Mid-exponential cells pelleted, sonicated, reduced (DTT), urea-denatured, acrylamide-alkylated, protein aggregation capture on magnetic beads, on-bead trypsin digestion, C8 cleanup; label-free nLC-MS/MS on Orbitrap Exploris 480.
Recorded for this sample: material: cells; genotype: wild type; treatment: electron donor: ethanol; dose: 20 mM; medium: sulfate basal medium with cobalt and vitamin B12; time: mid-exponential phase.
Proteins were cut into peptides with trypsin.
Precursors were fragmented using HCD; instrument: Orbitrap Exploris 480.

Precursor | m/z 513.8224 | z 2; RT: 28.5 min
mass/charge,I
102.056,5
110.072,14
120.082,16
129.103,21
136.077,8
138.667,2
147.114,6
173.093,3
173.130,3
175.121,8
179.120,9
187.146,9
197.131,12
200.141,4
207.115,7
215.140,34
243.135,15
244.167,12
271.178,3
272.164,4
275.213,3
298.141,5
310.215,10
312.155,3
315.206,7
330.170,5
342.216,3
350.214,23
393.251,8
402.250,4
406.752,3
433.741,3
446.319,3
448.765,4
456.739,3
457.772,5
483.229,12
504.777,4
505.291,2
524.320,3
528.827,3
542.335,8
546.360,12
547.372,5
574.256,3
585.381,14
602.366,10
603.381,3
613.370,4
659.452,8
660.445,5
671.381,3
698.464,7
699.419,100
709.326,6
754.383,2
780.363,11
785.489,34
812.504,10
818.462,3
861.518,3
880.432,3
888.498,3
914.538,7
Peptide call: LTIPSLGVAR
P(correct): 99%
Other contenders: none in contention
PTMs: none; Theoretical neutral mass: 1025.6233 Da; Explained intensity: 39%; Bonds covered: 5 of 9; Protein: Hydantoinase (C3Y92_19700, A0A4V0YRC7); Neutral mass: 1025.630 Da; Residues the ladder does not order: L1-T2, S5-L6, G7-A9
Explained peaks:
mz,ion
699.419,y7
215.140,b2
350.214,y7 2+
197.131,b2-H2O
602.366,y6
310.215,b3-H2O
812.504,y8
187.146,a2
175.121,y1
402.250,y4
448.765,y9-NH3 2+
406.752,y8 2+